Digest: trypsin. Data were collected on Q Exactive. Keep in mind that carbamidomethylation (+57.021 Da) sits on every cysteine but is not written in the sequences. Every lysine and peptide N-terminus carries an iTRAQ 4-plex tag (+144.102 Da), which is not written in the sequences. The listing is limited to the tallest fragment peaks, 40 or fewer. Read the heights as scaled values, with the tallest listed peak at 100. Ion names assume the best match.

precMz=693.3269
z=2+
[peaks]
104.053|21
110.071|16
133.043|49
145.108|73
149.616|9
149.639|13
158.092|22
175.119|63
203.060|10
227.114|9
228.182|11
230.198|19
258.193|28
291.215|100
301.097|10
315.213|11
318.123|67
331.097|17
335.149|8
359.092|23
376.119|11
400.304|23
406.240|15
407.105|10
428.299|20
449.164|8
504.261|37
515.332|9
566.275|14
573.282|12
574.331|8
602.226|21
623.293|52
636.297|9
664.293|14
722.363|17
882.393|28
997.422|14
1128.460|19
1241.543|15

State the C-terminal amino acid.
Lysine (K).

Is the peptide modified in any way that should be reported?
No.

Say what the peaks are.
y1 (291.215); intact tag (145.108); y4 (623.293); C(cam) immonium (133.043); b3 (504.261); b1 (258.193); y6 (882.393); M immonium (104.053); y8 (1128.460); a1 (230.198); y5 (722.363); y2 (406.240); b4 (664.293); y3 (566.275); y7 (997.422); internal MDC (407.105); a4 (636.297)

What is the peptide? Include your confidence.
IMDCVGCDK
Reliability: confident, 99%